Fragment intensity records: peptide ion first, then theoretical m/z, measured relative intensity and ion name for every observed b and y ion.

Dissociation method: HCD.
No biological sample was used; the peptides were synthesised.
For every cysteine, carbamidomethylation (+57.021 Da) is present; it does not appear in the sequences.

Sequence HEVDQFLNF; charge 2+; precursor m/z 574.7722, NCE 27
166.086 [53.0] "y1"; 267.109 [6.0] "b2"; 280.129 [37.0] "y2"; 305.135 [4.0] "b5 2+"; 366.177 [3.0] "b3";
378.669 [8.0] "b6 2+"; 393.213 [4.0] "y3"; 435.211 [6.0] "b7 2+"; 609.263 [46.0] "b5"; 756.331 [100.0] "b6";
869.415 [51.0] "b7"; 983.458 [24.0] "b8"

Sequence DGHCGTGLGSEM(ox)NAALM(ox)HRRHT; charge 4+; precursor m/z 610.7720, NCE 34
120.066 [12.0] "y1"; 129.066 [2.0] "y2 2+"; 173.056 [3.0] "b2"; 257.124 [6.0] "y2"; 310.115 [29.0] "b3";
343.122 [10.0] "b7 2+"; 353.696 [4.0] "y5 2+"; 399.664 [5.0] "b8 2+"; 413.226 [5.0] "y3"; 427.214 [4.0] "y6 2+";
428.174 [6.0] "b9 2+"; 457.224 [7.0] "y11 3+"; 470.145 [19.0] "b4"; 471.690 [4.0] "b10 2+"; 483.756 [17.0] "y7 2+";
500.238 [2.0] "y12 3+"; 519.275 [57.0] "y8 2+"; 529.249 [5.0] "y13 3+"; 554.793 [48.0] "y9 2+"; 604.958 [5.0] "y16 3+";
611.815 [100.0] "y10 2+"; 628.214 [15.0] "b6"; 685.236 [85.0] "b7"; 685.332 [50.0] "y11 2+"; 706.386 [3.0] "y5";
749.854 [29.0] "y12 2+"; 798.320 [33.0] "b8"; 821.880 [39.0] "y14 2+"; 855.341 [27.0] "b9"; 942.373 [7.0] "b10";
1071.416 [4.0] "b11"

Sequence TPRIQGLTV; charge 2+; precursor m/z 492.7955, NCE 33
118.086 [31.0] "y1"; 199.108 [1.0] "b2"; 219.134 [84.0] "y2"; 298.679 [4.0] "b5 2+"; 327.190 [14.0] "b6 2+";
355.209 [9.0] "b3"; 383.732 [4.0] "b7 2+"; 434.256 [8.0] "b8 2+"; 468.293 [6.0] "b4"; 596.352 [25.0] "b5";
653.373 [93.0] "b6"; 766.457 [100.0] "b7"; 786.483 [2.0] "y7"; 867.505 [26.0] "b8"; 883.536 [2.0] "y8"

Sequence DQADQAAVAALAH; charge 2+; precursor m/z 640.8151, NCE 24
156.077 [15.0] "y1"; 227.114 [12.0] "y2"; 244.093 [100.0] "b2"; 315.130 [47.0] "b3"; 340.198 [12.0] "y3";
411.235 [13.0] "y4"; 430.157 [18.0] "b4"; 482.272 [45.0] "y5"; 558.215 [8.0] "b5"; 581.341 [29.0] "y6";
629.253 [15.0] "b6"; 652.378 [53.0] "y7"; 723.415 [35.0] "y8"; 851.473 [17.0] "y9"; 966.500 [48.0] "y10";
1037.537 [67.0] "y11"

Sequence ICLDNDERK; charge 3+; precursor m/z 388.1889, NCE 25
147.113 [1.0] "y1"; 152.111 [1.0] "y2 2+"; 216.632 [2.0] "y3 2+"; 274.122 [14.0] "b2"; 303.214 [4.0] "y2";
331.167 [8.0] "y5 2+"; 387.206 [1.0] "b3"; 388.680 [9.0] "y6 2+"; 432.257 [9.0] "y3"; 445.222 [37.0] "y7 2+";
502.233 [2.0] "b4"; 525.238 [100.0] "y8 2+"; 547.283 [5.0] "y4"; 661.326 [11.0] "y5"; 776.353 [28.0] "y6";
889.437 [2.0] "y7"

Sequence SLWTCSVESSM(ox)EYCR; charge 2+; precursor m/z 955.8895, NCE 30
175.119 [10.0] "y1"; 201.123 [17.0] "b2"; 335.150 [15.0] "y2"; 387.203 [24.0] "b3"; 488.250 [24.0] "b4";
498.213 [19.0] "y3"; 627.255 [10.0] "y4"; 648.281 [4.0] "b5"; 712.268 [8.0] "y11 2+"; 762.792 [11.0] "y12 2+";
774.291 [11.0] "y5"; 855.831 [14.0] "y13 2+"; 861.323 [30.0] "y6"; 948.355 [69.0] "y7"; 1077.398 [100.0] "y8";
1176.466 [31.0] "y9"; 1263.498 [62.0] "y10"; 1423.529 [53.0] "y11"; 1524.576 [43.0] "y12"

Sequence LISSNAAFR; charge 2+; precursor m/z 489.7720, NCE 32
175.119 [4.0] "y1"; 227.175 [11.0] "b2"; 322.187 [2.0] "y2"; 393.224 [3.0] "y3"; 464.262 [4.0] "y4";
578.305 [5.0] "y5"; 665.337 [9.0] "y6"; 752.369 [100.0] "y7"; 865.453 [6.0] "y8"

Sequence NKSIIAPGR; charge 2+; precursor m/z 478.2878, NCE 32
175.119 [5.0] "y1"; 243.145 [18.0] "b2"; 329.193 [13.0] "y3"; 330.177 [8.0] "b3"; 400.230 [23.0] "y4";
421.266 [6.0] "y8 2+"; 443.261 [5.0] "b4"; 513.314 [37.0] "y5"; 626.398 [40.0] "y6"; 713.430 [100.0] "y7";
841.525 [1.0] "y8"

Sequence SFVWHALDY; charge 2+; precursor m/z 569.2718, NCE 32
182.081 [100.0] "y1"; 235.108 [99.0] "b2"; 297.108 [65.0] "y2"; 334.176 [12.0] "b3"; 520.255 [10.0] "b4";
618.288 [55.0] "y5"; 657.314 [25.0] "b5"; 728.352 [44.0] "b6"; 804.367 [40.0] "y6"; 841.436 [21.0] "b7";
903.436 [52.0] "y7"; 956.462 [33.0] "b8"

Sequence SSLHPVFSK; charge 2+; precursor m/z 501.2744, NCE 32
147.113 [17.0] "y1"; 175.071 [9.0] "b2"; 234.145 [20.0] "y2"; 357.700 [29.0] "y6 2+"; 381.213 [26.0] "y3";
414.242 [8.0] "y7 2+"; 425.214 [38.0] "b4"; 457.758 [9.0] "y8 2+"; 480.282 [8.0] "y4"; 522.267 [3.0] "b5";
577.334 [100.0] "y5"; 621.336 [10.0] "b6"; 714.393 [21.0] "y6"; 768.404 [9.0] "b7"; 827.477 [6.0] "y7";
855.436 [4.0] "b8"